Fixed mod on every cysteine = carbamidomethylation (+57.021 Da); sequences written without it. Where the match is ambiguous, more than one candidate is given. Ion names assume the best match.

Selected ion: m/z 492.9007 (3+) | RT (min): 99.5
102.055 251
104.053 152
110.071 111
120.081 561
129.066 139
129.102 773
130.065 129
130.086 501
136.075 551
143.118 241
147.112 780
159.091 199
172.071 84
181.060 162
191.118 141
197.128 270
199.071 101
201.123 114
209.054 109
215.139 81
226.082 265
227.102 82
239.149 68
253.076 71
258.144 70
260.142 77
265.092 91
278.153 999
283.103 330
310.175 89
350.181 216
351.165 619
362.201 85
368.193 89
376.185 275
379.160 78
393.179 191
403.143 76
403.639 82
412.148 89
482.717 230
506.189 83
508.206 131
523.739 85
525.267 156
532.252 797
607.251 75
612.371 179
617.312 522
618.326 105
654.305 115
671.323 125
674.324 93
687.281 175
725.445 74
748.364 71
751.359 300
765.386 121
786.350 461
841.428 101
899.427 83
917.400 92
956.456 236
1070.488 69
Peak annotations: 147.112 -> y1 | 278.153 -> y2 | 393.179 -> y3 | 508.206 -> y4 | 482.717 -> y7++ | 532.252 -> y8++ | 674.324 -> y11++ | 129.102 -> y1-H2O | 130.086 -> y1-NH3 | 260.142 -> y2-H2O | 523.739 -> y8-NH3++ | 226.082 -> b2-H2O | 283.103 -> b3-H2O | 102.055 -> a1 | 172.071 -> int(NG) | 104.053 -> imm. M | 159.091 -> imm. W
Proposed peptides:
1. ENGIVRNWDDMK | secure, 99%
Formula: C62H97N19O21S | Theoretical neutral mass: 1475.6827 Da | Precursor mass error: -1.7 ppm | Intensity explained: 43% | Protein's organism: Homo sapiens | Precursor neutral mass: 1475.680 Da | Order taken from the database: N2-I4, R6-W8

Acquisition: Taxonomy: Homo sapiens. Recorded for this sample: material: colorectal tissue, microdissected cells (FFPE); clinical group: normal mucosa. For these spectra the fragmentation method was HCD.